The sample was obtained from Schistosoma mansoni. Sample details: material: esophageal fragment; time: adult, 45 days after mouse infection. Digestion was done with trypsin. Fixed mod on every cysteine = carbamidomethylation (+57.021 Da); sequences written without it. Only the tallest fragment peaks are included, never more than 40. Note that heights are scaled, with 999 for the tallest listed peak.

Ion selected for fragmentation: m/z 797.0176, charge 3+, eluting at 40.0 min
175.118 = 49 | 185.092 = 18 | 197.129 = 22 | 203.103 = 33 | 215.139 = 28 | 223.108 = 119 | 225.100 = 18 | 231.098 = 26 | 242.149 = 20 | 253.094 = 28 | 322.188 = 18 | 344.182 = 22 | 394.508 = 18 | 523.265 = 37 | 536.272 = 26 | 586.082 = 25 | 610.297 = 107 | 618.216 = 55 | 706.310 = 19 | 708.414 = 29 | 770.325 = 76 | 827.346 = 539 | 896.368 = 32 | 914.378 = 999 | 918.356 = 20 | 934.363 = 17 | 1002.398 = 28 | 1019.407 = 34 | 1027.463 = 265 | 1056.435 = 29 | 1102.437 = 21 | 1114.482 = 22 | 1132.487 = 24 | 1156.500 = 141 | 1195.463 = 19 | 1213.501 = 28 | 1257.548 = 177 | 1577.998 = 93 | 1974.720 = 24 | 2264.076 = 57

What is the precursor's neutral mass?
The m/z less the proton mass (1.00728), all multiplied by 3, is 2388.031 Da.

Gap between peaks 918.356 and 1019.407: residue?
The observed gap, 101.051, agrees with the residue mass of threonine (T), 101.048.

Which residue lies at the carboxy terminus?
That is arginine (R).

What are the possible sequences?
SYDHDKDGTLTELSGCSSNFR
Certainty: 0.99

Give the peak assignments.
914.38,y8
827.35,y7
1027.46,y9
1257.55,y11
1156.50,y10
223.11,a2
610.30,y5
770.33,y6
618.22,b5
175.12,y1
523.27,y4
1019.41,b9
203.10,int TE-CO
896.37,y8-H2O
215.14,int TL
253.09,int DH
231.10,int TE
1132.49,b10
344.18,int LTE
1114.48,b10-H2O
197.13,int TL-H2O
918.36,b8
322.19,y2
225.10,int DH-CO

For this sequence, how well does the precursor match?
Taking 797.0169 as the calculated m/z, the error equals +0.9 ppm.

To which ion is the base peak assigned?
You are looking at y8 at m/z 914.378, which corresponds to the last 8 residues (SGCSSNFR), charge 1+.